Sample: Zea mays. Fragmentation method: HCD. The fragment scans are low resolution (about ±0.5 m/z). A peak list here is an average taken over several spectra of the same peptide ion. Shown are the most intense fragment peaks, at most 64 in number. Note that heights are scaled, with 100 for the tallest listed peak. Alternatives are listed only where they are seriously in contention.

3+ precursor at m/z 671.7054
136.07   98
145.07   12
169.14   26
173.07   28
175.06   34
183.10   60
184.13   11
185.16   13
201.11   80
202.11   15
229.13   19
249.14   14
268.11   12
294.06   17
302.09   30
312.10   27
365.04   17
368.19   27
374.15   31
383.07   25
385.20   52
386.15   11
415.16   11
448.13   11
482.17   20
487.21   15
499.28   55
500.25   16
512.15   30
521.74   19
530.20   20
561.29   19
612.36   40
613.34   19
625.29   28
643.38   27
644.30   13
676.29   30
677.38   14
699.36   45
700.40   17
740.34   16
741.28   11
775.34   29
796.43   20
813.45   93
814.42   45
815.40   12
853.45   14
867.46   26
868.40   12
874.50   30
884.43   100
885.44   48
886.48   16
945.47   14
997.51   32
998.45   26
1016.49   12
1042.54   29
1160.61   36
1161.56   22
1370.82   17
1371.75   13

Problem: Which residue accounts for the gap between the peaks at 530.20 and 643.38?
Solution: It works out to 113.18, which fits leucine or isoleucine (L/I) (residue mass 113.08).

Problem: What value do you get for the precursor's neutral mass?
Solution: Multiplying (m/z − 1.00728) by 3 gives a neutral mass of 2012.094 Da.

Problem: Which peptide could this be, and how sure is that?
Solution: EVTAELPIYLANSLNPLR - 99%

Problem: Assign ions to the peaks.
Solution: 136.07 (imm. Y), 175.06 (y1), 201.11 (a2), 229.13 (b2), 302.09 (a3), 312.10 (b3-H2O), 368.19 (y3-NH3), 383.07 (b4-H2O), 385.20 (y3), 386.15 (y3 13C), 499.28 (y4), 500.25 (y4 13C), 512.15 (b5-H2O), 530.20 (b5), 612.36 (y5), 613.34 (y5 13C), 625.29 (b6-H2O), 643.38 (b6), 644.30 (b6 13C), 699.36 (y6), 700.40 (y6 13C), 740.34 (b7), 796.43 (y7-NH3), 813.45 (y7), 814.42 (y7 13C), 853.45 (b8), 867.46 (y8-NH3), 868.40 (y8-NH3 13C), 884.43 (y8), 885.44 (y8 13C), 997.51 (y9), 998.45 (y9 13C), 1016.49 (b9), 1160.61 (y10), 1161.56 (y10 13C), 1370.82 (y12), 1371.75 (y12 13C)